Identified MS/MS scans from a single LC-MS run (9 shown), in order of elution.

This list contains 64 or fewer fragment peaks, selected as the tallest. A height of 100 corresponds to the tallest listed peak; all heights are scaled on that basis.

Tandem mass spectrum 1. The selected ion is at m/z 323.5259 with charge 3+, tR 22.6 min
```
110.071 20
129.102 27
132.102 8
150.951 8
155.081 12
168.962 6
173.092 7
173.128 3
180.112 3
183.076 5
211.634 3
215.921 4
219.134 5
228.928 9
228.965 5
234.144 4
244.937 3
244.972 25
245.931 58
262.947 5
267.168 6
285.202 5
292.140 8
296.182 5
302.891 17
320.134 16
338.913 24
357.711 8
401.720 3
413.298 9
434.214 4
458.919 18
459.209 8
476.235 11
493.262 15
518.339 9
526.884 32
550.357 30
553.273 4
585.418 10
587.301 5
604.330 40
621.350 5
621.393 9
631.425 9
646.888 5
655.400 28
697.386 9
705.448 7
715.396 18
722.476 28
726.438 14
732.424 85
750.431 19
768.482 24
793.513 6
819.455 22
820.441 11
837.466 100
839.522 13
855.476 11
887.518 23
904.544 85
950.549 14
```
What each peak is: 132.102 y(1) +L; 219.134 y(2) +S; 631.425 y(5) +RKK; 768.482 y(6) +H; 839.522 y(7) +A; 750.431 b(6); 837.466 b(7) +S; 183.076 b(2)-H2O; 320.134 b(3)-H2O; 476.235 b(4)-H2O; 604.330 b(5)-H2O; 732.424 b(6)-H2O; 819.455 b(7)-H2O; 820.441 b(7)-NH3; 173.092 a(2); 413.298 int. RKK; 550.357 int. HRKK; 110.071 imm. H
Best match: EAHRKKSL
Estimated probability: 0.99

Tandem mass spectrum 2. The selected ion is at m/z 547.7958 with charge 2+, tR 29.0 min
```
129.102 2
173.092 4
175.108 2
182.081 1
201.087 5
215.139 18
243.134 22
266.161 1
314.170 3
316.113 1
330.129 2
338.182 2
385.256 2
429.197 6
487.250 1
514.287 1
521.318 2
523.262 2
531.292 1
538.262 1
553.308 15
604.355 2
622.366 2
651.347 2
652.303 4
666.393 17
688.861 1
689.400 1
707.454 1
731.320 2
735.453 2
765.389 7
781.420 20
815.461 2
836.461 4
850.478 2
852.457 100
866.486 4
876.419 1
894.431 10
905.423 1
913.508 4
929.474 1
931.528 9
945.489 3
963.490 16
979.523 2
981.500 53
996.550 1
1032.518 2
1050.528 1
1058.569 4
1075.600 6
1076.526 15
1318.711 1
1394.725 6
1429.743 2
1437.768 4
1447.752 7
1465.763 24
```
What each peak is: 182.081 y(1) +Y; 338.182 y(2) +R; 553.308 y(4) +SK; 666.393 y(5) +I; 781.420 y(6) +D; 852.457 y(7) +A; 981.500 y(8) +E; 243.134 b(2) +IE; 314.170 b(3) +A; 429.197 b(4) +D; 913.508 b(8); 963.490 y(8)-H2O; 215.139 a(2); 316.113 int. EAD
Best match: IEADISKRY
Estimated probability: 0.99
Likely co-fragmented peptide: AEELERQGY, 2+, precursor 547.76. Ions: 201.087 b(2); 330.129 b(3); 523.262 y(4); 652.303 y(5); 765.389 y(6); 894.431 y(7)

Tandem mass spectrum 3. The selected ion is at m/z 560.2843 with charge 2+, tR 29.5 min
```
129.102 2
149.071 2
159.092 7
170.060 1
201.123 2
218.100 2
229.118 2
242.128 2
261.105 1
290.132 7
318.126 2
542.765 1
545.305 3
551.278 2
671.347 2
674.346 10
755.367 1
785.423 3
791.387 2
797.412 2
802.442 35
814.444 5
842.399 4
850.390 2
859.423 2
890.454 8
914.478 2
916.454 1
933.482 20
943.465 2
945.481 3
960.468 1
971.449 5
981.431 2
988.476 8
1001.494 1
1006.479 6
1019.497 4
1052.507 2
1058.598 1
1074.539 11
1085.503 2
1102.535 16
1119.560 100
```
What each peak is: 545.305 y(4); 674.346 y(5) +E; 802.442 y(6) +K; 933.482 y(7) +M; 318.126 b(2) +WM; 859.423 b(6); 988.476 b(7) +E; 916.454 y(7)-NH3; 842.399 b(6)-NH3; 971.449 b(7)-NH3; 290.132 a(2); 960.468 a(7); 551.278 prec-H2O^2+; 1119.560 prec; 159.092 imm. W
Best match: WMKERQEL
Estimated probability: 0.99

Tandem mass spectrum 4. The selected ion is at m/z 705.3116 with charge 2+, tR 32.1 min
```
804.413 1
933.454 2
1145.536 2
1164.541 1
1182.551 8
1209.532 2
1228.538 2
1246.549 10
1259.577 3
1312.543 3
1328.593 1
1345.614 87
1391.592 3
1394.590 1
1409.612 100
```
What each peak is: 804.413 y(5); 933.454 y(6) +E; 1209.532 y(8) +M[Oxidation]E; 1228.538 b(9); 1145.536 y(8)-CH4SO; 1164.541 b(9)-CH4SO; 1409.612 prec
Best match: AEM[Oxidation]EERFYRY
Estimated probability: 0.90

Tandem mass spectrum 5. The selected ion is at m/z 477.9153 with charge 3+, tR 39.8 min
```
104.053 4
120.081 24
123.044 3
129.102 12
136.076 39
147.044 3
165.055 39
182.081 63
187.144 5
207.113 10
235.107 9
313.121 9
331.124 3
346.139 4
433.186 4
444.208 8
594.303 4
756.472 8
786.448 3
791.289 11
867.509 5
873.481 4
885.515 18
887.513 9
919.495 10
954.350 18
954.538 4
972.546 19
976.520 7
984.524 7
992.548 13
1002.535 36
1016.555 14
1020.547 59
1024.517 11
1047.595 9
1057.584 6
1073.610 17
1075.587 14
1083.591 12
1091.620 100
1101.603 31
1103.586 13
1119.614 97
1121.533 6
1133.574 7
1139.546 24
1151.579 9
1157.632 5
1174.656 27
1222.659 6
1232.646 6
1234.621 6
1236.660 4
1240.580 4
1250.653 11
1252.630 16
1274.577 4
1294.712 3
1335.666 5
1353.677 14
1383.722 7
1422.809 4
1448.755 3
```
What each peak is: 182.081 y(1) +Y; 313.121 y(2) +M; 235.107 b(2) +FS; 919.495 b(8); 1020.547 b(9) +T; 1119.614 b(10) +V; 1250.653 b(11) +M; 346.139 b(3)-H2O; 1002.535 b(9)-H2O; 1101.603 b(10)-H2O; 1232.646 b(11)-H2O; 207.113 a(2); 992.548 a(9); 1091.620 a(10); 1222.659 a(11); 104.053 imm. M; 120.081 imm. F; 136.076 imm. Y
Best match: FSEKLRASTVMY
Estimated probability: 0.90

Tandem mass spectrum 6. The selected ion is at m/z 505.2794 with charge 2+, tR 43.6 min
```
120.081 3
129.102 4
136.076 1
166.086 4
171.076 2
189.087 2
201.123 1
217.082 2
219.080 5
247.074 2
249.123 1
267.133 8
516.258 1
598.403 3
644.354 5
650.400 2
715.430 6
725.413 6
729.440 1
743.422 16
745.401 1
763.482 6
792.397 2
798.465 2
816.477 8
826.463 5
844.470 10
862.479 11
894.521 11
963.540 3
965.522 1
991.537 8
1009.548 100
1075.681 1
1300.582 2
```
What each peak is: 166.086 y(1) +F; 267.133 y(2) +T; 650.400 y(5) +RKV; 763.482 y(6) +L; 894.521 y(7) +M; 247.074 b(2) +DM; 516.258 b(4) +LR; 644.354 b(5) +K; 743.422 b(6) +V; 844.470 b(7) +T; 249.123 y(2)-H2O; 725.413 b(6)-H2O; 826.463 b(7)-H2O; 219.080 a(2); 715.430 a(6); 816.477 a(7); 1009.548 prec; 120.081 imm. F
Best match: DMLRKVTF
Estimated probability: 0.99

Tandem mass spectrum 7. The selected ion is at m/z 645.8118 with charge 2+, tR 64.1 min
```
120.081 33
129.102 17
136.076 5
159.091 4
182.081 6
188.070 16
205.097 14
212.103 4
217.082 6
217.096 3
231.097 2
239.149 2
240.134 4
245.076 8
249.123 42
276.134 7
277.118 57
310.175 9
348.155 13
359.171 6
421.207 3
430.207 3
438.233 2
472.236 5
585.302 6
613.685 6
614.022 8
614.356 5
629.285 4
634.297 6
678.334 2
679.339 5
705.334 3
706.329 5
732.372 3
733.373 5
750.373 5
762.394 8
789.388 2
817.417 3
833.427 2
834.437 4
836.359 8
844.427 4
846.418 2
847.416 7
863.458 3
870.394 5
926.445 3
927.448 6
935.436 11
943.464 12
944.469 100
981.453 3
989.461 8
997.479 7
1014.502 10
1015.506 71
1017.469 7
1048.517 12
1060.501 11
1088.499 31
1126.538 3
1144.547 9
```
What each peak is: 182.081 y(1) +Y; 310.175 y(2) +K; 438.233 y(3) +Q; 585.302 y(4) +F; 732.372 y(5) +F; 846.418 y(6) +N; 943.464 y(7) +P; 472.236 y(7)^2+; 1014.502 y(8) +A; 277.118 b(2) +FE; 348.155 b(3) +A; 981.453 b(8); 421.207 y(3)-NH3; 926.445 y(7)-NH3; 997.479 y(8)-NH3; 836.359 b(7)-NH3; 249.123 a(2); 359.171 int. PNF; 430.207 int. APNF; 634.297 int. PNFFQ; 762.394 int. PNFFQK; 120.081 imm. F; 136.076 imm. Y
Best match: FEAPNFFQKY
Estimated probability: 0.99

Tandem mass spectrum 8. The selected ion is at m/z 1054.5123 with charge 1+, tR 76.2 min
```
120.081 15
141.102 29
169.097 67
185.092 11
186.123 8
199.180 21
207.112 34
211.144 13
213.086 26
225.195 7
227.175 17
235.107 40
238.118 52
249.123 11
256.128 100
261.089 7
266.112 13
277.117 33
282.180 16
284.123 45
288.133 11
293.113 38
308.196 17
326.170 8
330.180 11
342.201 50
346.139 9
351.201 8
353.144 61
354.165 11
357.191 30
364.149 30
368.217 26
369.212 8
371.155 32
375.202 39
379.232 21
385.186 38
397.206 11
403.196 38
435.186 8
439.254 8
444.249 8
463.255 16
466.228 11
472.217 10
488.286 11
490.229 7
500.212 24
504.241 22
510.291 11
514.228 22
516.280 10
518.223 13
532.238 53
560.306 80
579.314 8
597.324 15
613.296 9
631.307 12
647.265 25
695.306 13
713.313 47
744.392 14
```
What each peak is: 713.313 y(6); 227.175 b(2) +LL; 342.201 b(3) +D; 439.254 b(4) +P; 510.291 b(5) +A; 597.324 b(6) +S; 744.392 b(7) +F; 293.113 y(2)-H2O; 695.306 y(6)-H2O; 579.314 b(6)-H2O; 199.180 a(2); 120.081 imm. F
Best match: LLDPASFEY
Estimated probability: 0.90

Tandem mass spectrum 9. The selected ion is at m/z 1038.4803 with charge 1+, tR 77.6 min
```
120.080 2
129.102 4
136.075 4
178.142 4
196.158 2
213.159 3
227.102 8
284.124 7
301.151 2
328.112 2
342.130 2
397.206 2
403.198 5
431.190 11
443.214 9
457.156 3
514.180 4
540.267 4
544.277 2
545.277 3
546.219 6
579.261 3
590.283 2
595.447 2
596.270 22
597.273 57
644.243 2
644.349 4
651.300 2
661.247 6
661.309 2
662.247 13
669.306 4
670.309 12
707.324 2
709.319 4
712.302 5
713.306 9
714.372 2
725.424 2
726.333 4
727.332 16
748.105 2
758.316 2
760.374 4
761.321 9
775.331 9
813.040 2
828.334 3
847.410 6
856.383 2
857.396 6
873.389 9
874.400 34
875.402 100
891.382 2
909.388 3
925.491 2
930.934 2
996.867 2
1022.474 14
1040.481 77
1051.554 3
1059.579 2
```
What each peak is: 596.270 y(5); 213.159 b(2) +IV; 443.214 b(4) +DD; 540.267 b(5) +P; 669.306 b(6) +E; 726.333 b(7) +G; 873.389 b(8) +F; 651.300 b(6)-H2O; 120.080 imm. F
Best match: IVDDPEGFF
Estimated probability: 0.90

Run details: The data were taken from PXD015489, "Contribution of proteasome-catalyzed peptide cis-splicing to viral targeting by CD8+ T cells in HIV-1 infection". The sample was taken from Homo sapiens. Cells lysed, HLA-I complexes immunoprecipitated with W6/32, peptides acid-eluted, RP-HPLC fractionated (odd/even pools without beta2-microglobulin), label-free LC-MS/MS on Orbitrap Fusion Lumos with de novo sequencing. Conditions of this sample: strain: C8166; material: T cell line cells; treatment: uninfected; extract: HLA class I-bound peptides (W6/32 immunoprecipitation). Which protease was used? None; the peptides were measured undigested. The experiment used Orbitrap Fusion Lumos as its mass spectrometer.